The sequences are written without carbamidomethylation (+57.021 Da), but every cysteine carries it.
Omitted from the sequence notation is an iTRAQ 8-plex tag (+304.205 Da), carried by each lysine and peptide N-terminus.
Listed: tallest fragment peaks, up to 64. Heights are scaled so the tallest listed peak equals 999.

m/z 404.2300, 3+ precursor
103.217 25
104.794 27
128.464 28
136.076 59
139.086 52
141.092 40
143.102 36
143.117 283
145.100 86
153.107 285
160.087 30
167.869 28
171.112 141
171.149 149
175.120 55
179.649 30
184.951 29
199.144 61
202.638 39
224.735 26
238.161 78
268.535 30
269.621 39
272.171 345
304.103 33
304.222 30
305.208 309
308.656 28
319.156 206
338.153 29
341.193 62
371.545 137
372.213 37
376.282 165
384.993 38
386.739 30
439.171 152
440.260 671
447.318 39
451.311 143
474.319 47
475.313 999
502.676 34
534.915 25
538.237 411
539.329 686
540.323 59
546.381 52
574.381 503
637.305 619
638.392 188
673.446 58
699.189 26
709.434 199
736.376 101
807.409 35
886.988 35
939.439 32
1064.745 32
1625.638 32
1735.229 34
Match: VAVVVS[Phospho]PR [very strong, 99%]
Molecular formula: C44[13C]7H92N14[15N]O16P
Calculated monoisotopic mass: 1209.6789 Da
Matched intensity: 79%
Bond coverage: 7 of 7
Fragment annotation: 475.313 b2, 539.329 y5-H3PO4, 440.260 y4-H3PO4, 637.305 y5, 574.381 b3, 538.237 y4, 272.171 y2, 305.208 intact tag, 143.117 AV-CO internal, 319.156 y5++, 709.434 y7-H3PO4, 638.392 y6-H3PO4, 376.282 a1, 439.171 y3, 171.149 VV-CO internal, 171.112 AV internal, 736.376 y6, 341.193 y3-H3PO4, 199.144 VV internal, 540.323 y5-H3PO4 13C, 673.446 b4, 175.120 y1, 546.381 a3, 447.318 a2, 269.621 y4++, 807.409 y7

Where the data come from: The sample originates from Phaeodactylum tricornutum. Experimental condition: material: cells; fraction: fraction 2. Mass spectrometer used: LTQ Orbitrap Velos.